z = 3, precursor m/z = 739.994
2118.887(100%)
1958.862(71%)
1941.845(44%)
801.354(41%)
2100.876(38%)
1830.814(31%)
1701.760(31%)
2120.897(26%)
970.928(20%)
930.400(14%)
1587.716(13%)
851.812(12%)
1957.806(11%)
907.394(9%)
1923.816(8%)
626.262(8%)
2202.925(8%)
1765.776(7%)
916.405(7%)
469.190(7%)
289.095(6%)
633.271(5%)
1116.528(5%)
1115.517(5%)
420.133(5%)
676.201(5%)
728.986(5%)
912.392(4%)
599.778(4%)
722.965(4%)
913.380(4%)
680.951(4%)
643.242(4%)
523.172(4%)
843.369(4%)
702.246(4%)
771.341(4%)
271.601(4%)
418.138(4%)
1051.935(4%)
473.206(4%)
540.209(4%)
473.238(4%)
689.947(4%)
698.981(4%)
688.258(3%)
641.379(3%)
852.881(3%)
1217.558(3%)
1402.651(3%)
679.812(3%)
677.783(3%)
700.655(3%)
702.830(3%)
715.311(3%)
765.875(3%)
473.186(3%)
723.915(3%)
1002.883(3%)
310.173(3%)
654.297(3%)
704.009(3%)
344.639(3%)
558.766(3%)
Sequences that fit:
* VC(cam)QENGQWTGKEPAC(cam)YYK (99%)
Modifications: carbamidomethylation on C2 and carbamidomethylation on C15; Elemental formula: C96H140N26O31S2; Intensity explained: 69%; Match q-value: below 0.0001; Precursor neutral mass: 2216.960 Da; Order not shown by the fragments: G6-Q7, W8-T9, G10-K11, P13-A14, Y17-K18
Matched peaks:
mz,ion
310.173,y2+
473.238,y3+
633.271,y4+
801.354,y6+
930.400,y7+
1115.517,y9+
1402.651,y11+
1587.716,y13+
1701.760,y14+
1830.814,y15+
1958.862,y16+
2118.887,y17+
912.392,y7-H2O+
913.380,y7-NH3+
599.778,y10-H2O++
907.394,y15-NH3++
1941.845,y16-NH3+
970.928,y16-H2O++
2100.876,y17-H2O+
289.095,int. C(cam)Q
418.138,int. C(cam)QE
1116.528,y9+ 13C

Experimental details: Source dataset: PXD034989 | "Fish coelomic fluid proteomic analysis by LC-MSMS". Digestion: trypsin. Run on timsTOF Pro.